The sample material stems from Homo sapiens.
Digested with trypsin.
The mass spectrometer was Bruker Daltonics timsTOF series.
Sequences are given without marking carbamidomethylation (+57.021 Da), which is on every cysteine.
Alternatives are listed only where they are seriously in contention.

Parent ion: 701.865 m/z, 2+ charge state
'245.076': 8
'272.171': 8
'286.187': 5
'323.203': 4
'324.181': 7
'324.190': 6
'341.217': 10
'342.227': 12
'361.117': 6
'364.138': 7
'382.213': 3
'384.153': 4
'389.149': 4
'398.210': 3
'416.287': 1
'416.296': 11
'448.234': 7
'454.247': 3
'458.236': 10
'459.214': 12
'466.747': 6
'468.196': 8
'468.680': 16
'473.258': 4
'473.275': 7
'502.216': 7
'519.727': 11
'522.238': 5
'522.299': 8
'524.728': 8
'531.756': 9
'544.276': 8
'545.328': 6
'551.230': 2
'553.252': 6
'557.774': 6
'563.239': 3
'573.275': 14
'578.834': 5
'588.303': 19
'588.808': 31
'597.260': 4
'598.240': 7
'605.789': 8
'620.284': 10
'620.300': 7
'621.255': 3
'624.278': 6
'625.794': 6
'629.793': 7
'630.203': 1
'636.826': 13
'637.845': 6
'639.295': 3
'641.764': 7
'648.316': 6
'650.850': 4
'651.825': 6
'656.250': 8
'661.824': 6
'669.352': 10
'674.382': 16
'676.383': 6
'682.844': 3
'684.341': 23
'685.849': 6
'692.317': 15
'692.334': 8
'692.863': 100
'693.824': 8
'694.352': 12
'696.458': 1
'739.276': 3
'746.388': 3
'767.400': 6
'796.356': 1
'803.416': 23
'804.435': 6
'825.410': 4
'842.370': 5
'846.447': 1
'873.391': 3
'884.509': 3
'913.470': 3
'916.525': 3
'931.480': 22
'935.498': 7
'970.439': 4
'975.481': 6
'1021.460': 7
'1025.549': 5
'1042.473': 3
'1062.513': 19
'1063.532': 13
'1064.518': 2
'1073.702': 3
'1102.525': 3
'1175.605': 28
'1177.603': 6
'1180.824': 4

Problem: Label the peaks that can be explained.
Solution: 416.296: y3 +IKR; 674.382: y5 +EE; 803.416: y6 +E; 931.480: y7 +Q; 1062.513: y8 +M; 531.756: y8^2; 1175.605: y9 +L; 588.303: y9^2; 637.845: y10^2 +V; 341.217: b3 +QVL; 286.187: y2-NH3; 913.470: y7-H2O; 323.203: b3-H2O; 324.190: b3-NH3; 454.247: b4-H2O; 692.863: parent-H2O^2; 389.149: int MQE

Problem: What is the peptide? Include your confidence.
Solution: QVLMQEEEIKR (0.99)

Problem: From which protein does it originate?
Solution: Pericentrin (PCNT, O95613), residues 1556 to 1566.

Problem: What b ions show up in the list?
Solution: b3.

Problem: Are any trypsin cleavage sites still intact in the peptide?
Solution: 1 (after K10).